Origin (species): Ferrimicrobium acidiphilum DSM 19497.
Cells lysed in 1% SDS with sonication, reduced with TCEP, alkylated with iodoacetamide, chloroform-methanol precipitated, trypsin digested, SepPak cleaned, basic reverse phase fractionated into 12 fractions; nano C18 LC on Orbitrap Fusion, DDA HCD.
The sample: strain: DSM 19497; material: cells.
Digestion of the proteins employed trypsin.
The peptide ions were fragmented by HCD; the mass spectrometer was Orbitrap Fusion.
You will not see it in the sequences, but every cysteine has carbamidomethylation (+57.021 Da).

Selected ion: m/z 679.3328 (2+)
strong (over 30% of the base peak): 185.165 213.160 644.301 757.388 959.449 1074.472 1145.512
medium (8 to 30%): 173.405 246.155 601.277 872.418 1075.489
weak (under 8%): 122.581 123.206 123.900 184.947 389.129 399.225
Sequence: LVADSDLPGEDAR, 99%
Theoretical neutral mass: 1356.6521 Da
Explained intensity: 89%
Cleavages seen: 7 of 12
From protein: RNA polymerase-associated protein RapA (rapA, A0A0D8FVN3)
Location: 460-472
Taxon: Ferrimicrobium acidiphilum
Residues whose order the peaks leave open: L1-V2, P8-D11, A12-R13
Peaks accounted for: 185.165 is a_2; 213.160 is b_2; 246.155 is y_2; 389.129 is int(ADSD); 399.225 is b_4; 601.277 is b_6; 644.301 is y_6; 757.388 is y_7; 872.418 is y_8; 959.449 is y_9; 1074.472 is y_10; 1145.512 is y_11